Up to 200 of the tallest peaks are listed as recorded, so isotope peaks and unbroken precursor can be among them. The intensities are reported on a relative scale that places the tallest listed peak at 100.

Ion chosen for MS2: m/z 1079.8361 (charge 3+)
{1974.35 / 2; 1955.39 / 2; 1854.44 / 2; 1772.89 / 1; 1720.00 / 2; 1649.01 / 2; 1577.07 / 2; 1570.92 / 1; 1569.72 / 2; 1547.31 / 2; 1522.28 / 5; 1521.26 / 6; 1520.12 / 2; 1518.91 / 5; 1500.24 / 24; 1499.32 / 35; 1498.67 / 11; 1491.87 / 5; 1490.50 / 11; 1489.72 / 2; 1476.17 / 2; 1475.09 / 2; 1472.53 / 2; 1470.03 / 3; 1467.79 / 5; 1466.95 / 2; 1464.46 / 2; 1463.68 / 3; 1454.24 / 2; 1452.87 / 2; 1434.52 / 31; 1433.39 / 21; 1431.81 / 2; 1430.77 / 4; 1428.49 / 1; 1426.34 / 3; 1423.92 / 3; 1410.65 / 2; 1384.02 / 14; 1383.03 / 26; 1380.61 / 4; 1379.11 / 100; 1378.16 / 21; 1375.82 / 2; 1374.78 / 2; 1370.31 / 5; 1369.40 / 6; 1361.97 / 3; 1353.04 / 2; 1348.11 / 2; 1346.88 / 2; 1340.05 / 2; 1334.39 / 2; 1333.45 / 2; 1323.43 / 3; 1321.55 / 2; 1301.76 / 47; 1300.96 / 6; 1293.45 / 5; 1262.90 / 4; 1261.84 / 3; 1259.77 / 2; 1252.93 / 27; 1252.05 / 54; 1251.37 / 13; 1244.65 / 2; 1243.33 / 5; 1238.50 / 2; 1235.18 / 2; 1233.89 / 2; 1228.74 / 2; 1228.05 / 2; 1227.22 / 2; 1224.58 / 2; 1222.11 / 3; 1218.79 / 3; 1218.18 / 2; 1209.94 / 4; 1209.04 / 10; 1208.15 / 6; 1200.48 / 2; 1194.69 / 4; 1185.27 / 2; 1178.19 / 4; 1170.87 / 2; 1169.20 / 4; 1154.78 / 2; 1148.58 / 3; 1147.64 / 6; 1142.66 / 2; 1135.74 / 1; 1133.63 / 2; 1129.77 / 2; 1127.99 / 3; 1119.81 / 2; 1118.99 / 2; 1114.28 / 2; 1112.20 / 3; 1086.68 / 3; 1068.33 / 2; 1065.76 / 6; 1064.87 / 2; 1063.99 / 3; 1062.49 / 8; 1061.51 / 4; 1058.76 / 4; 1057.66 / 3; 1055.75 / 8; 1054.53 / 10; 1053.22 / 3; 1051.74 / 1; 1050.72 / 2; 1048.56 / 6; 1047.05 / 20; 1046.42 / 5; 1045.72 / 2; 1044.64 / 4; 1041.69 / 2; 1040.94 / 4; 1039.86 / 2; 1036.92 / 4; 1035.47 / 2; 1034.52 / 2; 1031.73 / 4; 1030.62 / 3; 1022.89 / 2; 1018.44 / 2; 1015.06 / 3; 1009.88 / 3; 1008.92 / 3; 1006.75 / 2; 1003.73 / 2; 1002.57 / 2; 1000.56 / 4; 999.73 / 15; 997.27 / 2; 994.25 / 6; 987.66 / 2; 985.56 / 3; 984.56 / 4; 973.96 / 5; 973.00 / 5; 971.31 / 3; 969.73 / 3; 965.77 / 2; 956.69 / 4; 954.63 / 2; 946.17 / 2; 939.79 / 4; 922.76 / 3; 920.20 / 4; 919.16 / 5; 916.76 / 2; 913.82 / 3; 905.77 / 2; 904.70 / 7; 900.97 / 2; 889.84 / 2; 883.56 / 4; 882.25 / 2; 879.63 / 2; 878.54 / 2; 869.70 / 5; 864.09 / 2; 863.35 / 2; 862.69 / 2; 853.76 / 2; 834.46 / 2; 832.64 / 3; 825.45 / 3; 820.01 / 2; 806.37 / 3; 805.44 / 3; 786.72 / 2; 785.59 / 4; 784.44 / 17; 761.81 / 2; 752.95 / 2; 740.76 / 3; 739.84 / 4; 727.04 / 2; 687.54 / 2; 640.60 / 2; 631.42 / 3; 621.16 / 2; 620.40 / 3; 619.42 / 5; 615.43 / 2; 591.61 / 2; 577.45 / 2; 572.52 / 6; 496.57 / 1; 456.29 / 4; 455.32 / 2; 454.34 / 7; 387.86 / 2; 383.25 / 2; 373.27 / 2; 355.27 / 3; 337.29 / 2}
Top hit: [+57.0215]-AIMTYVSC[+57.0215]FYHAFAGAEQAETAANRIC[+57.0215]K [65%] or another sequence or form [35%]
Fragment ions:
| m/z | ion |
|---|---|
| 805.44 | b7-H2O+ |
| 973.00 | y18++ |
| 999.73 | y26+++ |
| 1054.53 | y19++ |
| 1062.49 | y9+ |
| 1208.15 | y21++ |
| 1252.05 | y22++ |
| 1293.45 | b10+ |
| 1383.03 | y24++ |
| 1430.77 | b11+ |
| 1431.81 | b11+ isotope |
| 1433.39 | y25++ |
| 1490.50 | y26-NH3++ |
| 1498.67 | y26++ |

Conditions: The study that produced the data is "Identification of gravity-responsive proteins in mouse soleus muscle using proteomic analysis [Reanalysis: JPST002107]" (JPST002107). The sample analysed here came from Mus musculus. Conditions of this sample: strain: C57BL/6J; material: soleus muscle; treatment: hypergravity. The protein sample was treated with trypsin for digestion. The instrument in this experiment was LTQ Orbitrap Elite. The fragment scans are low resolution (about ±0.5 m/z).